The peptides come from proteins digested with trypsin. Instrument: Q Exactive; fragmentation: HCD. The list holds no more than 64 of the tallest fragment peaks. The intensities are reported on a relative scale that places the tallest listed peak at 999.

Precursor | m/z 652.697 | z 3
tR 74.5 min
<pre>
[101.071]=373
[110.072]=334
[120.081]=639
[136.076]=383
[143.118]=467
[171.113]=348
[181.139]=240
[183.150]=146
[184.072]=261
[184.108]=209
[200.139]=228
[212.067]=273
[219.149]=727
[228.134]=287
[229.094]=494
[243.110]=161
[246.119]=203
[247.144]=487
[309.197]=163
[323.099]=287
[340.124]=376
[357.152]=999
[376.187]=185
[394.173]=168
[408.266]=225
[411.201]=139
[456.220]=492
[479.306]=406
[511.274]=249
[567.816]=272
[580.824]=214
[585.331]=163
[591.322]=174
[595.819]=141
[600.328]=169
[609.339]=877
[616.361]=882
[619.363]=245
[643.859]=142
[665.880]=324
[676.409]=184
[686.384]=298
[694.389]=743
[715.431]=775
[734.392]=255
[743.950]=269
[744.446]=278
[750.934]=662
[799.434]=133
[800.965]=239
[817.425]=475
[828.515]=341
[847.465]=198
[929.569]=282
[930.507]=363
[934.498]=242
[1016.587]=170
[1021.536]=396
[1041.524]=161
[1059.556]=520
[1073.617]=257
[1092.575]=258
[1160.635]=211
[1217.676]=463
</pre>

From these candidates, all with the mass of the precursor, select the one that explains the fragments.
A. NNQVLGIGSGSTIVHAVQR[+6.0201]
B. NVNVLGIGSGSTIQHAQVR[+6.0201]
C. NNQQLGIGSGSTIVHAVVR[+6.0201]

Answer A: NNQVLGIGSGSTIVHAVQR[+6.0201]. Totals of matched b and y ions: 20 for A, 4 for B and 3 for C.

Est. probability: 99%
Fragment annotation: 357.152 (b3+), 616.361 (y5+), 609.339 (y12++), 715.431 (y6+), 694.389 (y14++), 750.934 (y15++), 229.094 (b2+), 456.220 (b4+), 143.118 (internal LG-CO), 1217.676 (y12+), 479.306 (y4+), 340.124 (b3-NH3+), 101.071 (Imm-Q), 171.113 (internal LG), 828.515 (y7+), 110.072 (Imm-H), 665.880 (y13++), 228.134 (internal QV), 929.569 (y8+), 212.067 (b2-NH3+), 1073.617 (y10+), 181.139 (y1+), 200.139 (internal QV-CO), 408.266 (y3+), 580.824 (y11++), 1160.635 (y11+), 1016.587 (y9+), 600.328 (y12-H2O++), 309.197 (y2+), 243.110 (internal NQ)